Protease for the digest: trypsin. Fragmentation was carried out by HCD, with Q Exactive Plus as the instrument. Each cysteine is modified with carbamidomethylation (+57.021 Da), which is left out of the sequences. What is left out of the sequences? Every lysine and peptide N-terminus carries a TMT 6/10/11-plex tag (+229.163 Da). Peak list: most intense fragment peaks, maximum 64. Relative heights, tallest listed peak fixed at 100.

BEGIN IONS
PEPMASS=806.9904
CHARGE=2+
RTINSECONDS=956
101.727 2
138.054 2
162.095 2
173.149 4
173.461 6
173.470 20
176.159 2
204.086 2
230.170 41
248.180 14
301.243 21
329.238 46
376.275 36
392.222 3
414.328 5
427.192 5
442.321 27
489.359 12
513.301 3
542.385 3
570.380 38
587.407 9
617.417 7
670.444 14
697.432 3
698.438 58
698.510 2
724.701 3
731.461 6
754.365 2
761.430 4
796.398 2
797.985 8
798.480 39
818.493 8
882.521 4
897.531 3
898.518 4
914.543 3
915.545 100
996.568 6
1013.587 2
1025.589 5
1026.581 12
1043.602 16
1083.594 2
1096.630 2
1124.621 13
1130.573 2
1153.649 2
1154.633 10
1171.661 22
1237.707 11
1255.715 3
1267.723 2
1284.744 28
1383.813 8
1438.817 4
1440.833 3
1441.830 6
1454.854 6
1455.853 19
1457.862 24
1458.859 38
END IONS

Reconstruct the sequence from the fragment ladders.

The neutral mass is 1611.966 Da for the 2+ precursor at m/z 806.9904.

y ladder as read from the C-terminus, with water plus a proton (19.018) as the base:
y1 376.275: +357.257 = K(+229.16)
y2 489.359: +113.084 = L/I
y3 617.417: +128.058 = Q
y4 731.461: +114.044 = N
y5 818.493: +87.032 = S
y6 915.545: +97.052 = P
y7 1043.602: +128.057 = Q
y8 1171.661: +128.059 = Q
y9 1284.744: +113.083 = L/I
Difference between MH+ and the last y ion: 328.23 = V with the terminal +229.16

b series read N-terminus first; origin at a proton (1.007):
b1 329.238: +328.231 = V with the terminal +229.16
b2 442.321: +113.083 = L/I
b3 570.380: +128.059 = Q
b4 698.438: +128.058 = Q
b6 882.521: +184.083 = a gap, perhaps P + S
b7 996.568: +114.047 = N
b8 1124.621: +128.053 = Q
b9 1237.707: +113.086 = L/I
Delta (MH+ - H2O - last b): 357.26 = K(+229.16)

VIQQPSNQIK, calculated mass 1611.971 Da, is the peptide that was matched. These steps cannot tell L from I.

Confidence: confident
Assigned peaks:
230.170	tag ion
301.243	a1
329.238	b1
376.275	y1
414.328	a2
427.192	int. QPSN
442.321	b2
489.359	y2
513.301	y7-H2O++
542.385	a3
570.380	b3
617.417	y3
670.444	a4
698.438	b4
731.461	y4
797.985	prec-H2O++
798.480	prec-NH3++
818.493	y5
882.521	b6
897.531	y6-H2O
898.518	y6-NH3
915.545	y6
996.568	b7
1025.589	y7-H2O
1026.581	y7-NH3
1043.602	y7
1096.630	a8
1124.621	b8
1153.649	y8-H2O
1154.633	y8-NH3
1171.661	y8
1237.707	b9
1267.723	y9-NH3
1284.744	y9